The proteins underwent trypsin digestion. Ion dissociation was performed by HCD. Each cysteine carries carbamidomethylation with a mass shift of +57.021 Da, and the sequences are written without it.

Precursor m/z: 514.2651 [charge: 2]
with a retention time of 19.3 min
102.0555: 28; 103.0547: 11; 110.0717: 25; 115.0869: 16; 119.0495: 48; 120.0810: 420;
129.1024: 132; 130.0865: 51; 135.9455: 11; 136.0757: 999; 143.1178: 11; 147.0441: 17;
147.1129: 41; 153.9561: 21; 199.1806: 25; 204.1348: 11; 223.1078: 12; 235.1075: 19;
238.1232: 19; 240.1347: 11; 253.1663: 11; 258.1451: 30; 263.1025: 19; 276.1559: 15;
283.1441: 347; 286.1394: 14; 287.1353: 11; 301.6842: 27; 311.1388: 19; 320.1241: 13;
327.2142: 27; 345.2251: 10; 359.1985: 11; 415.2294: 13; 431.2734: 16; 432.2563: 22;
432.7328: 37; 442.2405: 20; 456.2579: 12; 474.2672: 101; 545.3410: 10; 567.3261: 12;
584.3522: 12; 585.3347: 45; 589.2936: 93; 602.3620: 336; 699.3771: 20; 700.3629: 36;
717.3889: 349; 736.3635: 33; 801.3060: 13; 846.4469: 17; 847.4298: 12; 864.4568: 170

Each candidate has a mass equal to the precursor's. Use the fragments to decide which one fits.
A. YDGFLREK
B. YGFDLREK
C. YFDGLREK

C - YFDGLREK. Matching b and y ions: 6 for A, 6 for B and 11 for C.

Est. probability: 99%
Ion assignments: 136.08 is Imm-Y | 120.08 is Imm-F | 717.39 is y6 | 283.14 is a2 | 602.36 is y5 | 864.46 is y7 | 129.10 is y1-H2O | 130.09 is y1-NH3 | 585.33 is y5-NH3 | 147.11 is y1 | 432.73 is y7++ | 700.36 is y6-NH3 | 258.15 is y2-H2O | 102.06 is Imm-E | 327.21 is internal GLR | 301.68 is y5++ | 432.26 is y3 | 699.38 is y6-H2O | 442.24 is internal DGLR | 311.14 is b2 | 235.11 is internal FD-CO | 263.10 is internal FD | 846.45 is y7-H2O | 276.16 is y2 | 286.14 is internal DGL | 320.12 is internal FDG | 415.23 is y3-NH3 | 584.35 is y5-H2O | 847.43 is y7-NH3 | 456.26 is internal GLRE | 359.20 is y6++ | 545.34 is y4